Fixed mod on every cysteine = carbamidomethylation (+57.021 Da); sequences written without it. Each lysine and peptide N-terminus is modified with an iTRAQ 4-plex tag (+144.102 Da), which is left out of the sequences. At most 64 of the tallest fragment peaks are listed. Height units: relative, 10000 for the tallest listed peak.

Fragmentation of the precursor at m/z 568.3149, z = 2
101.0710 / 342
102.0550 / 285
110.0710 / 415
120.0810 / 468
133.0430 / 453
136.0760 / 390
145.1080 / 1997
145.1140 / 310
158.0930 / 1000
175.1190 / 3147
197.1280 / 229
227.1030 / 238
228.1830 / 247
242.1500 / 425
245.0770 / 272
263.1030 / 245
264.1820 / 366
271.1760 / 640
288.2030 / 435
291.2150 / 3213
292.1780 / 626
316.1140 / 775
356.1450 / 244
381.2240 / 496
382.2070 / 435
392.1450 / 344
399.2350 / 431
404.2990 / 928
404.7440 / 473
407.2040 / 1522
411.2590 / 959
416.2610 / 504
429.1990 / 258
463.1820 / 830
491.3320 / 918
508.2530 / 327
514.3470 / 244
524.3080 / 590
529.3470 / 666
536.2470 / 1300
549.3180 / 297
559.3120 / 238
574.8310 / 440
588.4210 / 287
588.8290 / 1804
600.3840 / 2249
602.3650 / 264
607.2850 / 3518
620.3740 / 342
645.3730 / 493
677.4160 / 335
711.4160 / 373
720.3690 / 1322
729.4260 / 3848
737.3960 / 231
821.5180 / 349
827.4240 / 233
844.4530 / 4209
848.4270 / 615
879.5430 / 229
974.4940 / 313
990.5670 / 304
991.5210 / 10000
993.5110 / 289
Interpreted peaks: y1 (175.1190), y2 (288.2030), y3 (416.2610), y4 (529.3470), y5 (600.3840), y6 (729.4260), y7 (844.4530), b1 (292.1780), b2 (407.2040), b3 (536.2470), b4 (607.2850), b5 (720.3690), b6 (848.4270), y1-NH3 (158.0930), y2-NH3 (271.1760), y3-NH3 (399.2350), y6-H2O (711.4160), y7-NH3 (827.4240), a1 (264.1820), a3 (508.2530), parent-H2O++ (559.3120), IQ internal (242.1500), DE internal (245.0770), DEA internal (316.1140), DEAI internal (429.1990), immonium Q (101.0710), immonium E (102.0550), immonium F (120.0810), tag ion (145.1080)
Leading candidate: FDEAIQLR - near certain, 99%
Theoretical neutral mass: 1134.6155 Da | Intensity explained: 53% | Cleavages seen: 7 of 7 | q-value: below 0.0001 | Protein's organism: Mus musculus | Precursor neutral mass: 1134.615 Da

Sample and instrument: Organism of origin: Mus musculus. Recorded for this sample: material: sperm; itraq mix: Cmtm4 knockout and wild type. The protease used was trypsin. The measurements were made on Q Exactive.